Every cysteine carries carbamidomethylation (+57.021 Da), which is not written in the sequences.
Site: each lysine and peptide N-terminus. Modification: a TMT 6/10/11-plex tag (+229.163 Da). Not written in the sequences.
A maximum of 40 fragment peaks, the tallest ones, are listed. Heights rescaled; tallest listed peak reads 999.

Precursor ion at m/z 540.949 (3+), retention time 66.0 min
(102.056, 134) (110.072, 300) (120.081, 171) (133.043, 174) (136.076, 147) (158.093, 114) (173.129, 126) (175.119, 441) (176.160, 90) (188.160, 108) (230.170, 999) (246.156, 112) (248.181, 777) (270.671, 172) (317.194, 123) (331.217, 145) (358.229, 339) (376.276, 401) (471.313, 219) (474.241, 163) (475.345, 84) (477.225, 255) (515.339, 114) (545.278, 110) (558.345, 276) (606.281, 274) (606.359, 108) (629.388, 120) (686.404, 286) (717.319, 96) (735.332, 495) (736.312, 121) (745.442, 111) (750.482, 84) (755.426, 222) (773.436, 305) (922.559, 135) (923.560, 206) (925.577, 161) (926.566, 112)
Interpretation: QLSAGSIEECAAR (confident)
Mods: only the fixed ones
Molecular formula: C63[13C]4H114N19[15N]O24S
Monoisotopic mass: 1619.8140 Da
Matched intensity: 47%
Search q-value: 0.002
Measured neutral mass: 1619.825 Da
Order not fixed by the main ion series: I7-E9
Annotation: 102.056 [immonium E], 133.043 [immonium C(cam)], 158.093 [y1-NH3+], 175.119 [y1+], 230.170 [intact tag], 246.156 [y2+], 317.194 [y3+], 358.229 [b1+], 471.313 [b2+], 477.225 [y4+], 558.345 [b3+], 629.388 [b4+], 686.404 [b5+], 745.442 [a6+], 755.426 [b6-H2O+], 773.436 [b6+]

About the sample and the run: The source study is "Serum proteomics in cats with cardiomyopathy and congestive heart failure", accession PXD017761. The sample derives from Felis catus. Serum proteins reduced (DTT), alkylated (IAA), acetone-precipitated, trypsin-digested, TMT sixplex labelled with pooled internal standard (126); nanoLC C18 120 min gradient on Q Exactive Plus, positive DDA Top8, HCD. Sample conditions: material: serum. The digestion used trypsin.